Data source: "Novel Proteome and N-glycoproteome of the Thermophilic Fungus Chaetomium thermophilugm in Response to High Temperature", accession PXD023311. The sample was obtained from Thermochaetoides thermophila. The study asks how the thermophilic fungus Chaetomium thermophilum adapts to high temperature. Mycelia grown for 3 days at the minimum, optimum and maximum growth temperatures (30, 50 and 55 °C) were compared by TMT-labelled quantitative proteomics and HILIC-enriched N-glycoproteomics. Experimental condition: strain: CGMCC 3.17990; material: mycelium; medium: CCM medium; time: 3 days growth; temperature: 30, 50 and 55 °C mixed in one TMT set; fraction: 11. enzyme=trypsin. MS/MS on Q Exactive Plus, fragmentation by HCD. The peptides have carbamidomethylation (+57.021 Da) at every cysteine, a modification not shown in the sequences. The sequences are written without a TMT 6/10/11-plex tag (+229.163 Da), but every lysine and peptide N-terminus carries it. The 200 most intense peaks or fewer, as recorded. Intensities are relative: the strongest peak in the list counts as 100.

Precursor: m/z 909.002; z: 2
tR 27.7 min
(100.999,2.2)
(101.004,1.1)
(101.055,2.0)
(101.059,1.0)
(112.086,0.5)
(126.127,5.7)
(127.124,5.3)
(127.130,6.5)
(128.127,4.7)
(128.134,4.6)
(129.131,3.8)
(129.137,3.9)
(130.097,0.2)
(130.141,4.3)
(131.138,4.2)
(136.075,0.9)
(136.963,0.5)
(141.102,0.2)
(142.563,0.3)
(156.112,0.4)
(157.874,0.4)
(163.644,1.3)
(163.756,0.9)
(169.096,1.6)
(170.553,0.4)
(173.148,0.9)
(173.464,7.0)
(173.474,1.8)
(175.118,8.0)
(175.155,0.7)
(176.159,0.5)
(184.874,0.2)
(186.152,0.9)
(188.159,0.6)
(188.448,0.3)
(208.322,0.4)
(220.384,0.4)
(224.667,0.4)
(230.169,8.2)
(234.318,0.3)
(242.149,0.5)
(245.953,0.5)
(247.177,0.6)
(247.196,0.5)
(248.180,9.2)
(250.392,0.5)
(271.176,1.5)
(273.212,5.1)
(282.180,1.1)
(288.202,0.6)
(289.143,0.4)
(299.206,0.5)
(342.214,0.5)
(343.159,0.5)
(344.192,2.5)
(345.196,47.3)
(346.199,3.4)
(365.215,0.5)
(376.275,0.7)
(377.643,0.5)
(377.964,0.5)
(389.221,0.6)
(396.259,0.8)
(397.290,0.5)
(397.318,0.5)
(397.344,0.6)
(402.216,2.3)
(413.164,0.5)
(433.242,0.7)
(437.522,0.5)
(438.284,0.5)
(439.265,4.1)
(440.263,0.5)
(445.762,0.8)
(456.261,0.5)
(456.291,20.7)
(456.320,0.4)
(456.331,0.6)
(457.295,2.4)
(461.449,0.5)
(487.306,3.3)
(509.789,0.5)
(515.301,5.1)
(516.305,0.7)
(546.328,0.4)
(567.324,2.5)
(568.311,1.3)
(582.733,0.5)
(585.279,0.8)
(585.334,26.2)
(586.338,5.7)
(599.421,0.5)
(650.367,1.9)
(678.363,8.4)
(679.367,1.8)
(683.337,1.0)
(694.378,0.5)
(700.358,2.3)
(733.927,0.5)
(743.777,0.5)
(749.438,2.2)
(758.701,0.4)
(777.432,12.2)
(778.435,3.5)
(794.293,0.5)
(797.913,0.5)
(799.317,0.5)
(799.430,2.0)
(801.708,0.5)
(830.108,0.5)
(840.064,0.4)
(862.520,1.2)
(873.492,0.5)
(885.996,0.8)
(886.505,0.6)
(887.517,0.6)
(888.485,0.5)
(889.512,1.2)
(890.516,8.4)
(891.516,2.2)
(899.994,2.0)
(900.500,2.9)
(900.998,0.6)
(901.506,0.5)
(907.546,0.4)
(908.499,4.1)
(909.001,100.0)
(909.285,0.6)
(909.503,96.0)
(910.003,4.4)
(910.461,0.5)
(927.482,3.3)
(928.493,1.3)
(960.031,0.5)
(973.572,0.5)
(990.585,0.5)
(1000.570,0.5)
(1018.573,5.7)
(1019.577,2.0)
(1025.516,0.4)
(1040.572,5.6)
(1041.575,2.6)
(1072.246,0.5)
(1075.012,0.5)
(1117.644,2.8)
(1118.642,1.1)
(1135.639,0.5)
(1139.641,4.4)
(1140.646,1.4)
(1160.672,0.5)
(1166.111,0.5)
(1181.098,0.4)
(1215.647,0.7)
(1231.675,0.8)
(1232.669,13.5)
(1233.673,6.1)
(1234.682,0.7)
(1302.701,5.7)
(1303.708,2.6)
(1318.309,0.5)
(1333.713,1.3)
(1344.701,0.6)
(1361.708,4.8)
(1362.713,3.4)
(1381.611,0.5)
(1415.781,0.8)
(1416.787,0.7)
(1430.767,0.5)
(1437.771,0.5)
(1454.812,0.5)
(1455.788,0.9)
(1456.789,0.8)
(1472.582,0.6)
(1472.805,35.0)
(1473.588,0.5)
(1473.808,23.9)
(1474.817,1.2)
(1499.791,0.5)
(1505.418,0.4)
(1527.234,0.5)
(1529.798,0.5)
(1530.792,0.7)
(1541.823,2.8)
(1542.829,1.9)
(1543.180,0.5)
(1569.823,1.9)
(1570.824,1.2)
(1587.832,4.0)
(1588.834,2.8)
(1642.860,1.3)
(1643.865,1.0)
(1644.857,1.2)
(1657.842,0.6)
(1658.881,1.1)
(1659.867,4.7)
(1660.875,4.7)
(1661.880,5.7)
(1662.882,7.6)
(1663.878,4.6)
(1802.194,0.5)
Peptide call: N[Deamidated]GIYVIQVDEPALR (very high, 99%)
Formula: C79[13C]4H134N19[15N]O25; Calculated monoisotopic mass: 1815.9934 Da; Intensity explained: 82%; Order not shown by the fragments: P11-A12
Annotated peaks: 909.001: p++, 909.503: p++ iso1, 345.196: b1, 1472.805: y13, 585.334: y5, 1473.808: y13 iso1, 456.291: y4, 1232.669: b9, 777.432: b5, 678.363: b4, 890.516: b6, 230.169: cleaved tag, 175.118: y1, 127.130: reporter, 1233.673: b9 iso1, 586.338: y5 iso1, 126.127: reporter, 1018.573: b7, 1302.701: y11, 1040.572: y9, 127.124: reporter, 515.301: b3, 1361.708: b10, 128.127: reporter, 128.134: reporter, 910.003: p++ iso2, 1139.641: y10, 130.141: reporter, 131.138: reporter, 439.265: y4-NH3, 129.137: reporter, 129.131: reporter, 778.435: b5 iso1, 1362.713: b10 iso1, 346.199: b1 iso1, 927.482: y8, 487.306: a3, 900.500: p-H2O++ iso1, 1117.644: b8, 1303.708: y11 iso1, 1041.575: y9 iso1, 567.324: y5-H2O, 457.295: y4 iso1, 700.358: y6, 402.216: b2, 891.516: b6 iso1, 749.438: a5, 899.994: p-H2O++, 1019.577: b7 iso1, 799.430: y7, 650.367: a4, 679.367: b4 iso1, 169.096: int(PA), 271.176: y2-NH3, 1140.646: y10 iso1, 928.493: y8 iso1, 1333.713: a10, 568.311: y5-NH3, 1474.817: y13 iso2, 862.520: a6, 1118.642: b8 iso1, 282.180: int(PAL), 683.337: y6-NH3, 1455.788: y13-NH3, 136.075: Y immonium, 1415.781: y12, 1456.789: y13-NH3 iso1, 1530.792: b12 iso1, 433.242: int(GIYV), 1416.787: y12 iso1, 1234.682: b9 iso2, 1215.647: b9-NH3, 516.305: b3 iso1, 900.998: p-H2O++ iso2, 288.202: y2, 990.585: a7, 413.164: int(DEPA), 873.492: b6-NH3, 1529.798: b12, 901.506: p-H2O++ iso3, 343.159: int(QVD), 342.214: y3-NH3, 1000.570: b7-H2O, 112.086: R-NH3 immonium, 438.284: y4-H2O, 242.149: int(IQ), 141.102: int(PA-CO)